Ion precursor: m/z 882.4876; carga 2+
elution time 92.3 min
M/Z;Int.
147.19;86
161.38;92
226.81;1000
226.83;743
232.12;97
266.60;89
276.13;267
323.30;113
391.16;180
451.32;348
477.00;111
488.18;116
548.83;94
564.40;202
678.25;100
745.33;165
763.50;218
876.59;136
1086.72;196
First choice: (ac)-MFQDNPLLAQLK(tmtpro)
Confidence in the match: 90%
PTMs: acetylation on the N-terminus and a TMTpro tag on K12
Calculated monoisotopic mass: 1762.9612 Da
Intensity explained: 32%
Bond coverage: 5 of 11
Measured neutral mass: 1762.961 Da
Marked peaks:
391.16	internal FQD
451.32	y1
564.40	y2
678.25	b5
763.50	y4
876.59	y5
1086.72	y7

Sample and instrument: The peptides result from digestion with trypsin. Measured on Orbitrap Fusion Lumos.